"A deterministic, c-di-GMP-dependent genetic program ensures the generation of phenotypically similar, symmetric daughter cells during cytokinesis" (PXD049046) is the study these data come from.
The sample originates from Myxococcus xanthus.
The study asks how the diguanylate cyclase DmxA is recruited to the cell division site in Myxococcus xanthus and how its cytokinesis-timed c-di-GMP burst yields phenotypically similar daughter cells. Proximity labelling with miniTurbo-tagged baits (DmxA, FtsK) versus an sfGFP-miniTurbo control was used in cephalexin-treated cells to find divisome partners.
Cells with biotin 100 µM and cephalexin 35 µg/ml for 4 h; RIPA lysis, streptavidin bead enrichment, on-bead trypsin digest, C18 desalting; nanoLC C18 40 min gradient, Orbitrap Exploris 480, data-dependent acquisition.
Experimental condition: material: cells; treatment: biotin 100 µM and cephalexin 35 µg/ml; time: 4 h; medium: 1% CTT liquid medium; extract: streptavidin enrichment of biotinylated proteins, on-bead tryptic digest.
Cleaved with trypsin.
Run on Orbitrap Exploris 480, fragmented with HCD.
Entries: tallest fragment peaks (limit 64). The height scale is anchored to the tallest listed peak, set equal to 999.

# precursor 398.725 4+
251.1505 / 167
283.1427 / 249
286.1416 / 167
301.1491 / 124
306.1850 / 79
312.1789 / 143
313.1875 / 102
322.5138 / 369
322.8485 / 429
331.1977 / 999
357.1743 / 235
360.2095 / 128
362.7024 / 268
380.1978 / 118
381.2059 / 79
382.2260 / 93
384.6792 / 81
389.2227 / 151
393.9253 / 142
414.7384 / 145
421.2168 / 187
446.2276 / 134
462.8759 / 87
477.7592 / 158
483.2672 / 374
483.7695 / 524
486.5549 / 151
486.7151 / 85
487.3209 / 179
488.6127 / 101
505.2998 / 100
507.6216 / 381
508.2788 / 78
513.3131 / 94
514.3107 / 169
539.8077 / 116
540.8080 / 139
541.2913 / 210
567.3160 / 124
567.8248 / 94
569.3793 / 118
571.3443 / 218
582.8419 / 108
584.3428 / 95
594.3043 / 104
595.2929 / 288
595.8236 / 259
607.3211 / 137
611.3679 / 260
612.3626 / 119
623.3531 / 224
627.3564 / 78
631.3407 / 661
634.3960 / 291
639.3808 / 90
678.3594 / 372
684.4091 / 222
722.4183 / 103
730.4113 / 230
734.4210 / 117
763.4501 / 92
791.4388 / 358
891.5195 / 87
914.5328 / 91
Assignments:
| m/z | ion |
|---|---|
| 331.1977 | y3 +PSK |
| 446.2276 | y4 +D |
| 631.3407 | y6 +GK |
| 730.4113 | y7 +V |
| 914.5328 | y9 +AL |
| 514.3107 | y10++ +I |
| 582.8419 | y11++ +H |
| 639.3808 | y12++ +L |
| 488.6127 | y14+++ +GE |
| 507.6216 | y15+++ +G |
| 283.1427 | b6++ |
| 678.3594 | b7 +I |
| 313.1875 | y3-H2O |
| 505.2998 | y10-H2O++ |
| 301.1491 | internal GKD |
Candidate peptides:
1. AGGELHIALVGKDPSK (prob. 99%)
Modifications: none
Chemical formula: C70H118N20O22
Calculated monoisotopic mass: 1590.8730 Da
Matched intensity: 31%
Bonds covered: 10 of 15
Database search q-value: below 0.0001
Protein's organism: Myxococcus xanthus
Neutral mass: 1590.871 Da
Residues whose order the peaks leave open: G3-E4, A8-L9, G11-K12, P14-K16